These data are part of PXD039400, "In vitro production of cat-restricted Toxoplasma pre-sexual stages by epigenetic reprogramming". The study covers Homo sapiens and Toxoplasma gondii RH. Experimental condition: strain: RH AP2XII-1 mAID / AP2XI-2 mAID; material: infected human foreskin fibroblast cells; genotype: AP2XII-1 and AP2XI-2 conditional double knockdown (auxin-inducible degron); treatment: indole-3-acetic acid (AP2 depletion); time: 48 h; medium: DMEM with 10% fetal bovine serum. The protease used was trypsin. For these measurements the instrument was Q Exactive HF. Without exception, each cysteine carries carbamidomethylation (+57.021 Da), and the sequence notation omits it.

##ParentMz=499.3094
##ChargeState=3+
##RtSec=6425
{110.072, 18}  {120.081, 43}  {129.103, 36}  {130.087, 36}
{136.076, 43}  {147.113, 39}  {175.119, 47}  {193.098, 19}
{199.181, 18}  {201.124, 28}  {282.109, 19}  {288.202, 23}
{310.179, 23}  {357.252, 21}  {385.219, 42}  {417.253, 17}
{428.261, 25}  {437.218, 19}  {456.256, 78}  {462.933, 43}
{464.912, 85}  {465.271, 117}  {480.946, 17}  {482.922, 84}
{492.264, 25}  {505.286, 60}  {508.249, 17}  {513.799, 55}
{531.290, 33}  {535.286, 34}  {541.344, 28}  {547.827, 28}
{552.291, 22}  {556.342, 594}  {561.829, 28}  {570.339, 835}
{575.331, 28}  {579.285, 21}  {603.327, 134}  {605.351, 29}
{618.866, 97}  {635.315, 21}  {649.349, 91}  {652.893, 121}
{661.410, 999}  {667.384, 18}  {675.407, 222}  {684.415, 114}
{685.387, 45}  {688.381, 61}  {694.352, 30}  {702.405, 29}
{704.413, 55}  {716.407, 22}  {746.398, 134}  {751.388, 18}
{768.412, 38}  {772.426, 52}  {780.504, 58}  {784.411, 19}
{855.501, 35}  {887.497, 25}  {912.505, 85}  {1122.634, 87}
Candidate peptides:
1) RVEAFLGRPLPLK [high, 99%]
Modifications: none
Formula: C70H118N20O16
Theoretical neutral mass: 1494.9035 Da
Error: +1.9 ppm
Matched intensity: 58%
Backbone bonds with an ion: 9 of 12
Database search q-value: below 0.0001
From protein: WD domain, G-beta repeat-containing protein (BN1205_095510, A0A125YVF2)
Protein positions: 601-613
Order not shown by the fragments: R1-E3, G7-R8
Interpreted peaks: y1 at 147.113, y3 at 357.252, y7 at 780.504, b3 at 385.219, b4 at 456.256, b5 at 603.327, b6 at 716.407, b8++ at 465.271, b9++ at 513.799, b10++ at 570.339, b11++ at 618.866, b12++ at 675.407, y1-H2O at 129.103, y1-NH3 at 130.087, y12-H2O++ at 661.410, b8-NH3 at 912.505, b9-NH3++ at 505.286, b10-NH3 at 1122.634, b10-NH3++ at 561.829, a4 at 428.261, a5 at 575.331, immonium F at 120.081